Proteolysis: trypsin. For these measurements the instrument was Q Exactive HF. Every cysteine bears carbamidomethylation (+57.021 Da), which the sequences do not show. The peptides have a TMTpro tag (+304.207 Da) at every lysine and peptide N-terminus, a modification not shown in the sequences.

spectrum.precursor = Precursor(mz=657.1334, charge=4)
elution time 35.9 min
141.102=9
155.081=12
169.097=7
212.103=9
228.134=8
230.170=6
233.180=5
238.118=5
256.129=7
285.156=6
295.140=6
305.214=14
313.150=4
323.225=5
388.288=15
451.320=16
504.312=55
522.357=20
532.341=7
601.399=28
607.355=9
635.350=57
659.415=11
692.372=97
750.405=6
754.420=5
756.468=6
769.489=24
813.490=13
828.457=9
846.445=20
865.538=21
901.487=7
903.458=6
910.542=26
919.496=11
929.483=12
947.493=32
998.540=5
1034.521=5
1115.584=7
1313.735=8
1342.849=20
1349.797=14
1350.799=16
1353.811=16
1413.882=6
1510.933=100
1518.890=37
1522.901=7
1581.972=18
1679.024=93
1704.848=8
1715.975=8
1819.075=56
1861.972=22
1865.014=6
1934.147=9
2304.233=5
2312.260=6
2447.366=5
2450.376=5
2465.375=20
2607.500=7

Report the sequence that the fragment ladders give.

The 4+ precursor at m/z 657.1334 corresponds to a neutral mass of 2624.504 Da.

y ions: C-terminus first, starting mass water plus a proton (19.018):
y1 451.320: +432.302 = K(+304.21)
y2 522.357: +71.037 = A
y3 659.415: +137.058 = H
y4 756.468: +97.053 = P
y5 813.490: +57.022 = G
y6 910.542: +97.052 = P
y7 1342.849: +432.307 = K(+304.21)
y8 1413.882: +71.033 = A
y9 1510.933: +97.051 = P
y10 1581.972: +71.039 = A
y11 1679.024: +97.052 = P
y(n) 1934.147: +255.123 = a gap of unknown composition
The last y ion falls 691.36 short of MH+, which corresponds to a gap of unknown composition

The b-ion series, read from the N-terminus, with a start of 1.007 (one proton):
b2 504.312: +503.305 = tentatively A + Q, after taking off the terminal +304.21, order unknown
b3 635.350: +131.038 = M
b4 692.372: +57.022 = G
b6 846.445: +154.073 = tentatively G + P, order unknown
b7 947.493: +101.048 = T
b9 1115.584: +168.091 = tentatively A + P, order unknown
b(n) 1715.975: +600.391 = a gap of unknown composition

From these steps alone: [503.305 Da]MG[154.073 Da]TPAPAKPGPHAK.

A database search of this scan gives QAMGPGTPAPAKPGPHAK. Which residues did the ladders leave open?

503.305: (+304.21)-QA, 503.303 by calculation
154.073: PG, 154.074 by calculation
Peptide mass: 2624.504 Da (calculated).

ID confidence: very high, 99%
Assignments:
451.32	y1
522.36	y2
659.42	y3
756.47	y4
813.49	y5
910.54	y6
1342.85	y7
1413.88	y8
1510.93	y9
1581.97	y10
1679.02	y11
1934.15	y14
504.31	b2
635.35	b3
692.37	b4
846.45	b6
947.49	b7
1115.58	b9
1715.98	b12
1819.08	y13-H2O
929.48	b7-H2O
607.36	a3
919.50	a7
141.10	int(PA-CO)
155.08	int(GP)
169.10	int(PA)
212.10	int(GPG)
238.12	int(PGT-H2O)
256.13	int(PGT)
313.15	int(GPGT)
601.40	int(PAK)
769.49	int(PAPAK)
305.21	tag ion